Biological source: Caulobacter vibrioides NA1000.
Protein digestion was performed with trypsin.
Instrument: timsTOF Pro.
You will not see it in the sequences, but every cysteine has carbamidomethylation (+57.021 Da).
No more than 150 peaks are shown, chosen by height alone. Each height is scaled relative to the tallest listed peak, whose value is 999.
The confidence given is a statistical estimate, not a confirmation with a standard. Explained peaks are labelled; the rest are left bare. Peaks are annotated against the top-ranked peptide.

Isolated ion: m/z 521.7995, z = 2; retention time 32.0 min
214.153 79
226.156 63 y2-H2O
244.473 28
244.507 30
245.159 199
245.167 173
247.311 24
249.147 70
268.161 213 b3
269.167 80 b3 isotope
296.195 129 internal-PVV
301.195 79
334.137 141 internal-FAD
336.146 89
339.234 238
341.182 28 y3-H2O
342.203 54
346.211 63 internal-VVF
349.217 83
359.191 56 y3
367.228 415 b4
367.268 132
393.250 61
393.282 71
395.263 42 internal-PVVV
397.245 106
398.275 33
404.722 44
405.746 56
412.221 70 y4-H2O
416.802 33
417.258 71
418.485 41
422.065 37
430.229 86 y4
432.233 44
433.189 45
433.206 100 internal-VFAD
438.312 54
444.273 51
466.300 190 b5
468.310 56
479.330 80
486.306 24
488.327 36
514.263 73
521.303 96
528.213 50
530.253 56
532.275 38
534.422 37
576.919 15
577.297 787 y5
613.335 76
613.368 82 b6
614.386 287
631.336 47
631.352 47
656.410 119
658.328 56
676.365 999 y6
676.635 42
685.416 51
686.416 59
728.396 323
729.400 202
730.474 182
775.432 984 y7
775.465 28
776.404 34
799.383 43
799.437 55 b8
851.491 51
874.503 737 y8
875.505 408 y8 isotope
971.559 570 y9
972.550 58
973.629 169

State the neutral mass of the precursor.
From (m/z − 1.00728) × 2 we get 1041.584 Da.

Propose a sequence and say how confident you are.
1. APVVVFADPK (near certain, 99%)

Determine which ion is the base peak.
m/z 676.365 = y6; the last 6 residues (VFADPK), charge 1+.

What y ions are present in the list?
y3, y4, y5, y6, y7, y8 and y9.

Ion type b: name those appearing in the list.
b3, b4, b5, b6 and b8.